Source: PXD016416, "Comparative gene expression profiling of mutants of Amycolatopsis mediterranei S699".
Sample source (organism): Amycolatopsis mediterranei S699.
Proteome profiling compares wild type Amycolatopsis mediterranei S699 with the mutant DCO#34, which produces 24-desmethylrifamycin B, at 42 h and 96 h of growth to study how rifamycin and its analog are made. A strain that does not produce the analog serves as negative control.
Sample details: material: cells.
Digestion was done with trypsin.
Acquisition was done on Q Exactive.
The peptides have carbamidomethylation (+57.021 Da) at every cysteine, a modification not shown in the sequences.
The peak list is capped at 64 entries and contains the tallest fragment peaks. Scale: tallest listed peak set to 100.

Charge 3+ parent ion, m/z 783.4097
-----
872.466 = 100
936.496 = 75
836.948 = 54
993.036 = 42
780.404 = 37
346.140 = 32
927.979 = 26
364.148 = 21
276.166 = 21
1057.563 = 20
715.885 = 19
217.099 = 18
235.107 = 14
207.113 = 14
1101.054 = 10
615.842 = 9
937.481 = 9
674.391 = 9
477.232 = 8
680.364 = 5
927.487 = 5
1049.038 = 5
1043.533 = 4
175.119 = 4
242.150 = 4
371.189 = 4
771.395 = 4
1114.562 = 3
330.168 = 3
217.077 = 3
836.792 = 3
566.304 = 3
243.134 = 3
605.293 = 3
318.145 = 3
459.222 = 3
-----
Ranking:
* FSELQALEAEVAGLTDRLETR - almost certain, 99%
Chemical formula: C101H166N28O36 | Theoretical neutral mass: 2347.2020 Da | Matched intensity: 95% | Cleavages seen: 13 of 20 | Source protein: Transcriptional regulatory protein PdtaR (RAM_31510, A0A9R0P1X4) | Taxon: Amycolatopsis mediterranei | Stretches of unproven order: F1-S2, A12-D16, R17-E19
Annotated peaks: 872.466: y16^2 | 936.496: y17^2 | 836.948: y15^2 | 993.036: y18^2 | 780.404: y14^2 | 346.140: b3-H2O | 927.979: y17-NH3^2 | 364.148: b3 | 276.166: y2 | 1057.563: y19^2 | 715.885: y13^2 | 217.099: b2-H2O | 235.107: b2 | 207.113: a2 | 615.842: y11^2 | 674.391: y5 | 477.232: b4 | 680.364: y12^2 | 927.487: y17-H2O^2 | 1049.038: y19-NH3^2 | 1043.533: y9-NH3 | 175.119: y1 | 242.150: int LQ | 371.189: int ELQ | 771.395: b7-H2O | 330.168: int SEL | 566.304: y10^2 | 243.134: int EL | 605.293: b5 | 459.222: b4-H2O